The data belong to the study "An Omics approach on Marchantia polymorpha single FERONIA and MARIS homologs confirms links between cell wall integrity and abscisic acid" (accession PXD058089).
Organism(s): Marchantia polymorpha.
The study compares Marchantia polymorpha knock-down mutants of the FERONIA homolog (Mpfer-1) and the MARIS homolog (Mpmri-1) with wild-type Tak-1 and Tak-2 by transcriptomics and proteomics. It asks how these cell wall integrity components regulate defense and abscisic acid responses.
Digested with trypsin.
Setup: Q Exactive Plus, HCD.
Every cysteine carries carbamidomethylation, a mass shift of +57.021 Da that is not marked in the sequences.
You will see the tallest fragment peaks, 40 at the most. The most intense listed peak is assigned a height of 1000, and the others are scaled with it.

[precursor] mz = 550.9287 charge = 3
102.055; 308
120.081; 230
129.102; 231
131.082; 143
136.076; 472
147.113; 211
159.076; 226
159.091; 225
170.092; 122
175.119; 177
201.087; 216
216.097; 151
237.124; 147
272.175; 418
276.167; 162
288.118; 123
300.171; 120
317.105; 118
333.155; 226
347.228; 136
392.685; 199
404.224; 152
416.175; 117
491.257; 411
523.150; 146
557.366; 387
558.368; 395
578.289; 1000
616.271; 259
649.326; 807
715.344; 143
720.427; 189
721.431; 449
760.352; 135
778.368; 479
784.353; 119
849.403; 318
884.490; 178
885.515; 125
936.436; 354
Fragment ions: y1 = 175.119 | y2 = 276.167 | y3 = 404.224 | y4 = 491.257 | y5 = 578.289 | y6 = 649.326 | y7 = 778.368 | y8 = 849.403 | y9 = 936.436 | b2 = 300.171 | b5 = 616.271 | b6 = 715.344 | y4-H2O^2+ = 237.124 | y7-H2O = 760.352 | a2 = 272.175 | internal SA-CO = 131.082 | internal SA = 159.076 | internal AE = 201.087 | internal SQ = 216.097 | internal SAE = 288.118 | internal SDNV = 416.175 | immonium E = 102.055 | immonium W = 159.091
Proposed peptides: {"WISDNVSAEASSQTR": "firm, 99%"}
Formula: C68H107N21O27; Precursor error: -0.2 ppm; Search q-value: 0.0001; Order not fixed by the main ion series: W1-I2, S3-N5